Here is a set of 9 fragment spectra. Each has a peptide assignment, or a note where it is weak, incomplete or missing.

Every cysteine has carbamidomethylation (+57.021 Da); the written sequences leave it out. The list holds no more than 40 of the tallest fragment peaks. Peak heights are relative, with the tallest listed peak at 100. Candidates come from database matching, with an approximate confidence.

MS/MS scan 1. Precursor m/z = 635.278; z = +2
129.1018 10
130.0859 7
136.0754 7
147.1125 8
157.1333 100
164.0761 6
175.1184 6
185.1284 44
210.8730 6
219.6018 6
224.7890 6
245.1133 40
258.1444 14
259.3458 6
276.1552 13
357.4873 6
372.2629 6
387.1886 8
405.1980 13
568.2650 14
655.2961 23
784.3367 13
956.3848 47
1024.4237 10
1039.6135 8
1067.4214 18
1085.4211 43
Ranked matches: not identified

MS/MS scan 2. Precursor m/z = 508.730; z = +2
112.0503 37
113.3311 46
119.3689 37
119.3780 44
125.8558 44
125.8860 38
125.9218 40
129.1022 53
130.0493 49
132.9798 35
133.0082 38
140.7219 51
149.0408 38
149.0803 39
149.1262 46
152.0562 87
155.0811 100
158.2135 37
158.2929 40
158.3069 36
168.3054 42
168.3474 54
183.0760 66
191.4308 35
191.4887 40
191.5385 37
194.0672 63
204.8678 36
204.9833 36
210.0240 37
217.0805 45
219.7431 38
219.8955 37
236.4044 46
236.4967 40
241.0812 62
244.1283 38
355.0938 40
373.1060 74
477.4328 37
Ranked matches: unknown

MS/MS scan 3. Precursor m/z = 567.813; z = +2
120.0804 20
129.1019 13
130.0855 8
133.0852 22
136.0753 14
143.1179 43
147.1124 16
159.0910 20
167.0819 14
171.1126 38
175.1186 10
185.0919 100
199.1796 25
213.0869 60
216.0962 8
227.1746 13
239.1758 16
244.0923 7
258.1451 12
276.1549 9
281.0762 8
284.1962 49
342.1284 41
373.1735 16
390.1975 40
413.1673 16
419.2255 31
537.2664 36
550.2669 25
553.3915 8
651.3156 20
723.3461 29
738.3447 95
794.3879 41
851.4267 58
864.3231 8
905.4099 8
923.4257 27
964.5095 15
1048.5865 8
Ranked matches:
1) GLLLSTMGNTK [0.99]
Mods: none
Matched peaks:
- 129.1019: y1-H2O
- 130.0855: y1-NH3
- 143.1179: a2
- 147.1124: y1
- 171.1126: b2
- 284.1962: b3
- 419.2255: y4
- 550.2669: y5
- 651.3156: y6
- 738.3447: y7
- 851.4267: y8
- 964.5095: y9

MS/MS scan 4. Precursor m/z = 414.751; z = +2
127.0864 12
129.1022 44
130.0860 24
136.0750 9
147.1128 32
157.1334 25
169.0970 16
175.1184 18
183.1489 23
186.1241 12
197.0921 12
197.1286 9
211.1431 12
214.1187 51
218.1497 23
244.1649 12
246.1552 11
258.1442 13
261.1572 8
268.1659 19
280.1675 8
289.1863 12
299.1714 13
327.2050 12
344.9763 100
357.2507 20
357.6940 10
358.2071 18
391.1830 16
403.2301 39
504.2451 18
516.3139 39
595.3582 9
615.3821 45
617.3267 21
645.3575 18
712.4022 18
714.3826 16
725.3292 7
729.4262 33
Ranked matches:
1) VNVLNAAK [0.99]
Mods: none
Matched peaks:
- 129.1022: y1-H2O
- 130.0860: y1-NH3
- 147.1128: y1
- 186.1241: a2
- 197.0921: b2-NH3
- 214.1187: b2
- 218.1497: y2
- 289.1863: y3
- 299.1714: internal-LNA
- 327.2050: internal-NVL
- 403.2301: y4
- 516.3139: y5
- 615.3821: y6
- 712.4022: y7-NH3
- 729.4262: y7

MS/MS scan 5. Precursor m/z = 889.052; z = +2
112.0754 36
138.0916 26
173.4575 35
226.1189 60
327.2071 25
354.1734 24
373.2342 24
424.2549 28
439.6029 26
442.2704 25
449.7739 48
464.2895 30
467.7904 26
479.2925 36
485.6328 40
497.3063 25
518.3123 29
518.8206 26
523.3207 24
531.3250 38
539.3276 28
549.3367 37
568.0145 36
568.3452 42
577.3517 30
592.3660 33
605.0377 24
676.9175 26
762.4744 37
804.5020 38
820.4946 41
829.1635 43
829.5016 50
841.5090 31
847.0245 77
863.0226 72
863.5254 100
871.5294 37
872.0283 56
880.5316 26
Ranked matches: no confident match

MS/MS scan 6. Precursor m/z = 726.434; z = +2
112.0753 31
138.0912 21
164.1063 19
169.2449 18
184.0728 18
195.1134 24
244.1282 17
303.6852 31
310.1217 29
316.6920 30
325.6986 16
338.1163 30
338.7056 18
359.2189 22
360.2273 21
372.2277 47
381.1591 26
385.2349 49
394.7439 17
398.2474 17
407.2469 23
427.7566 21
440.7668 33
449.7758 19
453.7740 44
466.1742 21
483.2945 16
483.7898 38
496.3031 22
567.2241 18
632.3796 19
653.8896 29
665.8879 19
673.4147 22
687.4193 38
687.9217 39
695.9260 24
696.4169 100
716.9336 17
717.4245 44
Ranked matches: no confident match

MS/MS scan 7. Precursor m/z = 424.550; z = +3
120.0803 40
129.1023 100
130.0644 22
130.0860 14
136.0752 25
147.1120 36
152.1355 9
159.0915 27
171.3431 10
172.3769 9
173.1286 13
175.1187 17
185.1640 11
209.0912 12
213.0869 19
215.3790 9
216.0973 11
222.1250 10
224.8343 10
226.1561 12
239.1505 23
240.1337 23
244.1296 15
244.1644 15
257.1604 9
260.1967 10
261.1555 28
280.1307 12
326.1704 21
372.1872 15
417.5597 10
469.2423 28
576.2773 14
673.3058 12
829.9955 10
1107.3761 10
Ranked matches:
1) KQPDLNWENK [0.95]
Mods: none
Matched peaks:
- 120.0803: b2-H2O^2+
- 129.1023: y1-H2O
- 130.0860: y1-NH3
- 147.1120: y1
- 159.0915: imm. W
- 213.0869: internal-PD
- 239.1505: b2-H2O
- 240.1337: b2-NH3
- 244.1296: y2-NH3
- 257.1604: b2
- 261.1555: y2
- 280.1307: y4-NH3^2+
- 326.1704: internal-PDL
- 372.1872: y3-H2O
- 469.2423: b4
- 576.2773: y4

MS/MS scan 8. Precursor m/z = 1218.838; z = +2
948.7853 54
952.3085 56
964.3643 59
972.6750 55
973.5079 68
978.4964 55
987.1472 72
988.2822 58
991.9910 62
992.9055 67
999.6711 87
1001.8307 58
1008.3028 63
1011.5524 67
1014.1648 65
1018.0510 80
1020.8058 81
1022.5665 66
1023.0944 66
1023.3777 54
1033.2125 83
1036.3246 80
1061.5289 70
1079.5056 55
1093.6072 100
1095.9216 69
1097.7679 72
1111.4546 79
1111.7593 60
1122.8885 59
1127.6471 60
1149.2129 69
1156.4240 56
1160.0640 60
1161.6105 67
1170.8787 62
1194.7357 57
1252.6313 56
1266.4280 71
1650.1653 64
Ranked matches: none found

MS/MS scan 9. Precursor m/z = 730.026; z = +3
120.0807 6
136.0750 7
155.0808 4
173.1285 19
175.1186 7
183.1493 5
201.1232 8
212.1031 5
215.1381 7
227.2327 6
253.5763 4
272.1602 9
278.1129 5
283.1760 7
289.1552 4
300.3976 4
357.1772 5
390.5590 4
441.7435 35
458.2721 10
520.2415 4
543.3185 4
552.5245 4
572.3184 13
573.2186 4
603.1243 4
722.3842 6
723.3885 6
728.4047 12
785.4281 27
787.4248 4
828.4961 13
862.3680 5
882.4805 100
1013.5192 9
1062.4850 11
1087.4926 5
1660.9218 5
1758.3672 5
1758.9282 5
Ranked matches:
1) SIAAFEEAQDLMPGGVNSPVR [0.99]
Mods: none
Matched peaks:
- 120.0807: imm. F
- 155.0808: internal-PG
- 173.1285: a2
- 175.1186: y1
- 201.1232: b2
- 212.1031: internal-PGG
- 272.1602: b3
- 357.1772: internal-QDL
- 441.7435: y9^2+
- 458.2721: y4
- 572.3184: y5
- 728.4047: y7
- 785.4281: y8
- 882.4805: y9
- 1013.5192: y10

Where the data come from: enzyme=trypsin. The measurements used Q Exactive HF as the mass spectrometer and HCD for fragmentation.